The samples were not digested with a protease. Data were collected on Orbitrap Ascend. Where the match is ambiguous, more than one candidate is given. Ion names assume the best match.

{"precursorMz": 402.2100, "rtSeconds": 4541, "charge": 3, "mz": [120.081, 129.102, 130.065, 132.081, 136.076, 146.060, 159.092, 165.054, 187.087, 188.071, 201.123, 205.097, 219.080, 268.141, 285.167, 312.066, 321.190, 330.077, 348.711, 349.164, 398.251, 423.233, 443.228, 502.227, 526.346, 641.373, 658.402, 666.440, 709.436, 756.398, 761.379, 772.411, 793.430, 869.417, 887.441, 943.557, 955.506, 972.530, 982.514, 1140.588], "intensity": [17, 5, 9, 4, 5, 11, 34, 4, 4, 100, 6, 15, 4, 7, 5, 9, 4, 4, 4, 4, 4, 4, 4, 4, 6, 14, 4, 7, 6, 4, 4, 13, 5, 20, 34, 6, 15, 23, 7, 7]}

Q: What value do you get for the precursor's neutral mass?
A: Computed: 1203.608 Da. Method: (m/z − 1.00728) × 3.

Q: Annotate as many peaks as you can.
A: 205.097 -> y1 +W, 285.167 -> b2 +QR, 398.251 -> b3 +I, 526.346 -> b4 +K, 641.373 -> b5 +D, 321.190 -> b5++, 772.411 -> b6 +M, 887.441 -> b7 +D, 187.087 -> y1-H2O, 268.141 -> b2-NH3, 982.514 -> b8-H2O, 159.092 -> immonium W

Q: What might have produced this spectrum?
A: QRIKDMDLW
Confidence: very high

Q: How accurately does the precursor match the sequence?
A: That is an error of +0.9 ppm, since the calculated m/z is 402.2096.

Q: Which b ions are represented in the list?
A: b2, b3, b4, b5, b6 and b7.